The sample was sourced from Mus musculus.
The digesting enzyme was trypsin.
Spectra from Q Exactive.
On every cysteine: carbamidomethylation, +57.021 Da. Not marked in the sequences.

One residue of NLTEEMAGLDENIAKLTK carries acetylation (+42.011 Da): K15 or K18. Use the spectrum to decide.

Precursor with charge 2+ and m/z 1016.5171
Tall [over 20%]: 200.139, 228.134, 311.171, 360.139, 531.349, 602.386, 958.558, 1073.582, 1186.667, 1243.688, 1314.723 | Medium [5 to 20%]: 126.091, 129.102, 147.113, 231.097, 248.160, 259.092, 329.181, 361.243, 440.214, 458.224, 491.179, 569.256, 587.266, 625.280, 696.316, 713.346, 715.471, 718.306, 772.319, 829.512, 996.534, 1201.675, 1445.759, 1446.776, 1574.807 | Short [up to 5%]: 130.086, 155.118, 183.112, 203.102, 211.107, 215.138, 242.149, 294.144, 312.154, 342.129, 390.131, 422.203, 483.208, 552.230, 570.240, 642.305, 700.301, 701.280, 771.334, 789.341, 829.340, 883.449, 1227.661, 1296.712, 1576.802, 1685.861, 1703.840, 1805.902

Position of the modification: K15. Written out: NLTEEMAGLDENIAK[Acetyl]LTK. y1 at 147.113, y2 at 248.160 and y3 at 361.243 can be explained by K15 but not by K18.

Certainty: 0.99
Ion assignments: 147.113: y1; 248.160: y2; 361.243: y3; 531.349: y4; 602.386: y5; 715.471: y6; 829.512: y7; 958.558: y8; 1073.582: y9; 1186.667: y10; 1243.688: y11; 1314.723: y12; 1445.759: y13; 1574.807: y14; 1703.840: y15; 228.134: b2; 329.181: b3; 458.224: b4; 587.266: b5; 718.306: b6; 789.341: b7; 129.102: y1-H2O; 130.086: y1-NH3; 1296.712: y12-H2O; 211.107: b2-NH3; 311.171: b3-H2O; 312.154: b3-NH3; 440.214: b4-H2O; 569.256: b5-H2O; 570.240: b5-NH3; 700.301: b6-H2O; 701.280: b6-NH3; 771.334: b7-H2O; 772.319: b7-NH3; 829.340: b8-NH3; 200.139: a2; 203.102: internal-TE-CO; 215.138: internal-LT; 231.097: internal-TE; 242.149: internal-AK[Acetyl]; 259.092: internal-EE; 342.129: internal-TEE-H2O; 360.139: internal-TEE; 390.131: internal-EEM; 491.179: internal-TEEM; 126.091: imm. K(ac)-NH3